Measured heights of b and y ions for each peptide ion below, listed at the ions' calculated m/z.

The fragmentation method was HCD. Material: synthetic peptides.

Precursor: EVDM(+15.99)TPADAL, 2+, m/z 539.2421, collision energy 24
<peaks>
132.102;100 (y1)
203.139;46 (y2)
229.118;11 (b2)
318.166;6 (y3)
486.256;27 (y5)
491.181;6 (b4)
592.228;32 (b5)
760.318;6 (b7)
875.345;43 (b8)
946.382;42 (b9)
</peaks>

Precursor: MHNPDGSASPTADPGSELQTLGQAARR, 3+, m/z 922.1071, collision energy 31
<peaks>
175.119;4 (y1)
269.107;51 (b2)
383.150;35 (b3)
595.229;2 (b5)
742.402;100 (y14 2+)
810.320;1 (b8)
897.352;2 (b9)
934.485;17 (y18 2+)
978.001;11 (y19 2+)
1013.519;5 (y20 2+)
1057.035;3 (y21 2+)
1085.546;18 (y22 2+)
1143.059;4 (y23 2+)
1191.586;48 (y24 2+)
1248.607;20 (y25 2+)
1281.516;6 (b13)
1483.798;13 (y14)
</peaks>

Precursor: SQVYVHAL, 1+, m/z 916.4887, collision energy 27
<peaks>
216.098;17 (b2)
315.166;38 (b3)
340.198;100 (y3)
439.266;21 (y4)
478.230;35 (b4)
577.298;25 (b5)
602.330;14 (y5)
701.398;9 (y6)
714.357;61 (b6)
785.394;58 (b7)
</peaks>

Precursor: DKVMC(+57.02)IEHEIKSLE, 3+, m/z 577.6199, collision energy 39
<peaks>
148.060;100 (y1)
244.129;41 (b2)
261.145;23 (y2)
343.198;26 (b3)
428.232;11 (y7 2+)
474.238;6 (b4)
476.271;29 (y4)
507.231;4 (b8 2+)
571.752;7 (b9 2+)
589.356;18 (y5)
629.311;9 (y10 2+)
634.269;7 (b5)
694.831;15 (y11 2+)
718.398;6 (y6)
744.365;10 (y12 2+)
855.457;15 (y7)
984.500;11 (y8)
</peaks>

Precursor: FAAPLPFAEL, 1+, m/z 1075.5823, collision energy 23
<peaks>
219.113;1 (b2)
290.150;1 (b3)
332.182;1 (y3)
387.203;2 (b4)
479.250;1 (y4)
500.287;11 (b5)
576.303;100 (y5)
597.340;3 (b6)
689.387;2 (y6)
744.408;14 (b7)
786.440;62 (y7)
815.445;19 (b8)
857.477;26 (y8)
928.514;1 (y9)
944.488;19 (b9)
</peaks>